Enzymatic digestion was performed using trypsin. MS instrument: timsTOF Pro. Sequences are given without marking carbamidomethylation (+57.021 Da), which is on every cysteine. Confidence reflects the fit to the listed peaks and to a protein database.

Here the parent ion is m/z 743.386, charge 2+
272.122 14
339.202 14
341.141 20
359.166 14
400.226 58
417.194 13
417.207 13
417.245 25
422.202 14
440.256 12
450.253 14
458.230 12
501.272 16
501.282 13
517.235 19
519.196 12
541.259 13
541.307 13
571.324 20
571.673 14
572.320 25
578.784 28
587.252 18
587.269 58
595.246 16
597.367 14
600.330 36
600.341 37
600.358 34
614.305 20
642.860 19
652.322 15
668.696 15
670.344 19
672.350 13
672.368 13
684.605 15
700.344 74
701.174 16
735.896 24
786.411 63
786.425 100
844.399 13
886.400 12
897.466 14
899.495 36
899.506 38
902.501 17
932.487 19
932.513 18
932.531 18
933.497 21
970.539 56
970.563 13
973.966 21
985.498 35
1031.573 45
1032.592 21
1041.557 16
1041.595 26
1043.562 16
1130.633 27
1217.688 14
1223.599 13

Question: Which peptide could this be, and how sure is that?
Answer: SDLEAALWVTPAGR
Est. probability: 0.99

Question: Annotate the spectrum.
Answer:
400.226	y4
501.282	y5
600.341	y6
786.425	y7
899.506	y8
450.253	y8++
970.539	y9
1041.595	y10
587.269	b6
700.344	b7
985.498	b9
672.350	a7
272.122	internal EAA

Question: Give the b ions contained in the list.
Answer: b6, b7 and b9.